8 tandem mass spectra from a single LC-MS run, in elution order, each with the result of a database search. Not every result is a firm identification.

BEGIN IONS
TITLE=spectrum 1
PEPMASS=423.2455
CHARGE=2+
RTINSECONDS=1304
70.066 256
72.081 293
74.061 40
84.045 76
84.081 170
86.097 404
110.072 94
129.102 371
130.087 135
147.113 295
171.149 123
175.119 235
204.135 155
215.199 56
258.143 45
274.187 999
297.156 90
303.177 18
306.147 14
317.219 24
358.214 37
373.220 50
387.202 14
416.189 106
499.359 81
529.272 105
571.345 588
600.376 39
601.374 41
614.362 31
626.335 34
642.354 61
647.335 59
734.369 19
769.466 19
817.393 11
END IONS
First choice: RSGDILGK, moderate, 80%
Neutral mass: 844.476 Da
Marked peaks: immonium K-NH3 at 84.081 | immonium L/I at 86.097 | y_1-H2O at 129.102 | y_1-NH3 at 130.087 | y_1 at 147.113 | y_2 at 204.135 | y_3 at 317.219 | b_4 at 416.189 | b_5 at 529.272 | a_6 at 614.362 | b_6 at 642.354

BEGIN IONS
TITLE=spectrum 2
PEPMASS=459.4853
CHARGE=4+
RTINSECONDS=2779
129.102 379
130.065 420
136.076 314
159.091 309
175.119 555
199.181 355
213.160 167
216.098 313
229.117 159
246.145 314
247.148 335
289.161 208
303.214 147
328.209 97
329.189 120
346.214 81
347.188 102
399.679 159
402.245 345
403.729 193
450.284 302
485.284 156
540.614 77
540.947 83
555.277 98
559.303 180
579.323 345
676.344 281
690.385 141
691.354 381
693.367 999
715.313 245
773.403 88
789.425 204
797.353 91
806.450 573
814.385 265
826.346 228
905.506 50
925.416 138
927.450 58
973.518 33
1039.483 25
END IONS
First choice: unidentified
Neutral mass: 1833.912 Da

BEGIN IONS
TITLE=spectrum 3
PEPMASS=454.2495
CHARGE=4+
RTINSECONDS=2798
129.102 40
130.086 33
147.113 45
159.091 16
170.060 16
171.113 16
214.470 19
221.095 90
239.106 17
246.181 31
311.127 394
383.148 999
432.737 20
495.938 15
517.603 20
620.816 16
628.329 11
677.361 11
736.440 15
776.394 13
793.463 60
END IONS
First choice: QSLEQERDRLIAEVK, high, 85%
Mass error: -0.3 ppm
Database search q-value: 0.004
Organism: Mus musculus
Neutral mass: 1812.969 Da
Marked peaks: y_1-H2O at 129.102 | y_1-NH3 at 130.086 | y_1 at 147.113 | y_2 at 246.181 | y_12^3 at 495.938 | b_10^2 at 628.329 | b_13-NH3^2 at 776.394

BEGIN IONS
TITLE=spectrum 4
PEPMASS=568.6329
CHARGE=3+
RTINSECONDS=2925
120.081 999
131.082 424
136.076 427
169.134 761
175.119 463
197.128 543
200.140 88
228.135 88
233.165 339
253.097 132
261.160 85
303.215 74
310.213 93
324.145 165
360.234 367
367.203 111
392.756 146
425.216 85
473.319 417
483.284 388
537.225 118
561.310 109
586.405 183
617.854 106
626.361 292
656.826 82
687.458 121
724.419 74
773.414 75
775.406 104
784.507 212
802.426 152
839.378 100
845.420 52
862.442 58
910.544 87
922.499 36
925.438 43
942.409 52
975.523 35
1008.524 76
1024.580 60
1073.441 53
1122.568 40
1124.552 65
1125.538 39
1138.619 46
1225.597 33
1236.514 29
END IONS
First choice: no reliable match
Neutral mass: 1702.877 Da

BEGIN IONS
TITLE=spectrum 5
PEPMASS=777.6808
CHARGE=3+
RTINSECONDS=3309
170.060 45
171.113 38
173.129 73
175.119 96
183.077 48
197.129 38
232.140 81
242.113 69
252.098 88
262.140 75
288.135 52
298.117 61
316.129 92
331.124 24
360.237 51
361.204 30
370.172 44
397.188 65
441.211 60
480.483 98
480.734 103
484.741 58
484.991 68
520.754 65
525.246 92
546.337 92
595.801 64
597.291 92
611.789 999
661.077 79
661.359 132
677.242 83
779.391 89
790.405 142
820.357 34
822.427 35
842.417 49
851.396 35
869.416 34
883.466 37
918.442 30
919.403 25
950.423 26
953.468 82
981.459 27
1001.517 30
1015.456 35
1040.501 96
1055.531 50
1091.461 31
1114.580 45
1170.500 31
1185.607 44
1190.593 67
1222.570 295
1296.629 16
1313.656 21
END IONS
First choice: no confident match
Neutral mass: 2330.021 Da

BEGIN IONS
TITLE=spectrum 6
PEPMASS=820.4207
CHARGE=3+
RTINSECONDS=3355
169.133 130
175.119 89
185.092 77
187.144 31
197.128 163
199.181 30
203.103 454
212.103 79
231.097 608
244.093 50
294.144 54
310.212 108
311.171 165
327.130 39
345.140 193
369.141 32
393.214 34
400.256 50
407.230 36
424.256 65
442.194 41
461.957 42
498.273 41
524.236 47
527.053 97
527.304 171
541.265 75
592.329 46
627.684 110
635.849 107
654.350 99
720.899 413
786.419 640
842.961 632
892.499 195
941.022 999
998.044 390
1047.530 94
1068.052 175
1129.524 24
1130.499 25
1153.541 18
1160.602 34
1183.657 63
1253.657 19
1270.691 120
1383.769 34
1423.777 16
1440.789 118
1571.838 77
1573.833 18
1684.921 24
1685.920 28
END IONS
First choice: unidentified
Neutral mass: 2458.240 Da

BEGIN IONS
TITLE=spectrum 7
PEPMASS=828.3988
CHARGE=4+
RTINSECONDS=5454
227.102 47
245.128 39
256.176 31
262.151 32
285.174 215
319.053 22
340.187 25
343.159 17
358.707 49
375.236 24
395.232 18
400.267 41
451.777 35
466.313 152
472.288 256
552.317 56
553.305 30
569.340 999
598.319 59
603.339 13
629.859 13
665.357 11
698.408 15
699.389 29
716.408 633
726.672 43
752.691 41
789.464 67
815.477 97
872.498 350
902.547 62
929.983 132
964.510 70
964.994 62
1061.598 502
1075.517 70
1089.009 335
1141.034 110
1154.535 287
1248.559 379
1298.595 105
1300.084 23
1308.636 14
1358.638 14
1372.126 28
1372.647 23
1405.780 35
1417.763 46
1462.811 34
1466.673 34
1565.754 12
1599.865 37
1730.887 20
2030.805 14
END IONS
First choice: none found
Neutral mass: 3309.566 Da

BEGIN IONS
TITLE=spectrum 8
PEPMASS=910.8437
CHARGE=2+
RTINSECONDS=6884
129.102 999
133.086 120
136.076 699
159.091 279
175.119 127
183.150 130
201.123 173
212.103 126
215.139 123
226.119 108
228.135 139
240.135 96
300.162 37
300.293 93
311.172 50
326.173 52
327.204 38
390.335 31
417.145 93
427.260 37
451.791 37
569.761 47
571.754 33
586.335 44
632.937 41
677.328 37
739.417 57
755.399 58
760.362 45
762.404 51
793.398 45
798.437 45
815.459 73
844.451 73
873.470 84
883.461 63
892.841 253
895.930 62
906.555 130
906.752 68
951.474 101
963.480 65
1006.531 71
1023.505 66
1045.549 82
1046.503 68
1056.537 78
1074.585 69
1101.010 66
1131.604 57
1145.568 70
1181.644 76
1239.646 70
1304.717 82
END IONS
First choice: unassigned
Neutral mass: 1819.673 Da

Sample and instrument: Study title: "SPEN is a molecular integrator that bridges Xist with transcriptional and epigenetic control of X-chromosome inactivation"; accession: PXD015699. The sample analysed here came from Mus musculus. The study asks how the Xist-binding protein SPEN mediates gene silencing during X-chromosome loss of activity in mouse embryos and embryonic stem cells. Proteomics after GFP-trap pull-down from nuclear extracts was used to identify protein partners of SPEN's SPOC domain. Conditions of this sample: material: nuclear extract; extract: GFP-trap immunoprecipitate. The protein sample was treated with trypsin for digestion. The fragmentation method was HCD, and the measurements were made on Q Exactive HF-X.